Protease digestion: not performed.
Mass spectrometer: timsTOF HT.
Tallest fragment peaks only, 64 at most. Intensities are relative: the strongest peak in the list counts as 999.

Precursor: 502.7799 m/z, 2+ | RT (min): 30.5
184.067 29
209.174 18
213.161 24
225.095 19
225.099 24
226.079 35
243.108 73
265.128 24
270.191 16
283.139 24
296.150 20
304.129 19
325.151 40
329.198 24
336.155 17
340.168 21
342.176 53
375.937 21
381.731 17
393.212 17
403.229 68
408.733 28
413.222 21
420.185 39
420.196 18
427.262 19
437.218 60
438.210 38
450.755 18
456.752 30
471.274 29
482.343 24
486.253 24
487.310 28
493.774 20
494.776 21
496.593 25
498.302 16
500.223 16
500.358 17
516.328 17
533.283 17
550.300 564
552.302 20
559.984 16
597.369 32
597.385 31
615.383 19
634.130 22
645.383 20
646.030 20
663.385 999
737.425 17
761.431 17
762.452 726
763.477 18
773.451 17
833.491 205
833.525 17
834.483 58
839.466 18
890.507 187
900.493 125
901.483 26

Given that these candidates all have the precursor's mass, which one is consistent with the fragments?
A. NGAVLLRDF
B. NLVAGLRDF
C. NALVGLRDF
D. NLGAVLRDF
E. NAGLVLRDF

A.

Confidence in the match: 0.99
Interpreted peaks: 213.161 [int(VL)] | 225.099 [b3-H2O+] | 226.079 [b3-NH3+] | 243.108 [b3+] | 270.191 [int(LR)] | 325.151 [b4-NH3+] | 342.176 [b4+] | 381.731 [y6++] | 408.733 [y7-NH3++] | 420.185 [y3-NH3+] | 437.218 [y3+] | 482.343 [int(VLLR)] | 493.774 [prec-H2O++] | 498.302 [int(LLRD)] | 550.300 [y4+] | 645.383 [y5-H2O+] | 663.385 [y5+] | 762.452 [y6+] | 833.491 [y7+] | 839.466 [b8+] | 890.507 [y8+]